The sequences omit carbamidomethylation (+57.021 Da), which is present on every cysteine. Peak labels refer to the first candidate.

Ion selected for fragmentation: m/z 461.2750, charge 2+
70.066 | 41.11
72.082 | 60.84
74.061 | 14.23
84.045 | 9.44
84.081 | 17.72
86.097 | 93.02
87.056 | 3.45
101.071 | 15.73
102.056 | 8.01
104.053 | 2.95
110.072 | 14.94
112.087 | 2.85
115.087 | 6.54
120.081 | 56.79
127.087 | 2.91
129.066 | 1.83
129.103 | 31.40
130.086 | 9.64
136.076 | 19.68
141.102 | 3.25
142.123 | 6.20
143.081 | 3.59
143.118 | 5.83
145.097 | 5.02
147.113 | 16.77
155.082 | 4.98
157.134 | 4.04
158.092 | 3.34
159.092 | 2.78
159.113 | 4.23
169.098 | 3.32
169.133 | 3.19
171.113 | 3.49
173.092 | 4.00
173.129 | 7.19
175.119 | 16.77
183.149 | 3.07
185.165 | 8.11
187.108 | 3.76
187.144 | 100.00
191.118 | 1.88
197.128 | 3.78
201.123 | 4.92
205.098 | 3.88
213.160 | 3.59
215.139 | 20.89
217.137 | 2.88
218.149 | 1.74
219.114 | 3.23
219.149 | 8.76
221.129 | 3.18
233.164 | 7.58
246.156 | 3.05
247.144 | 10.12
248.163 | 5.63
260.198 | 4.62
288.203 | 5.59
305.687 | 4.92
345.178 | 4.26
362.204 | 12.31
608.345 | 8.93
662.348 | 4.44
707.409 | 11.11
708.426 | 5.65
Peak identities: 147.113: y1 +K, 248.163: y2 +T, 362.204: y3 +N, 608.345: y5 +FV, 707.409: y6 +V, 215.139: b2 +TI, 129.103: y1-H2O, 130.086: y1-NH3, 345.178: y3-NH3, 197.128: b2-H2O, 74.061: a1, 187.144: a2, 185.165: internal-IV-CO, 213.160: internal-IV, 219.149: internal-VF-CO, 247.144: internal-VF, 72.082: imm. V, 84.081: imm. K-NH3, 86.097: imm. L/I, 87.056: imm. N, 120.081: imm. F
Peptide call: TIVFVNTK
Confidence: 95%
Modifications: none
Formula: C43H72N10O12
Precursor mass error: +2.5 ppm
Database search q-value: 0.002
Order not shown by the fragments: T1-I2, F4-V5

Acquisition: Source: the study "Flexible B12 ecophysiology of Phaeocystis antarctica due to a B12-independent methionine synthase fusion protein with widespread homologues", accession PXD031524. Sample organism: Phaeocystis antarctica. Protease used: trypsin. Analysis was carried out on Q Exactive.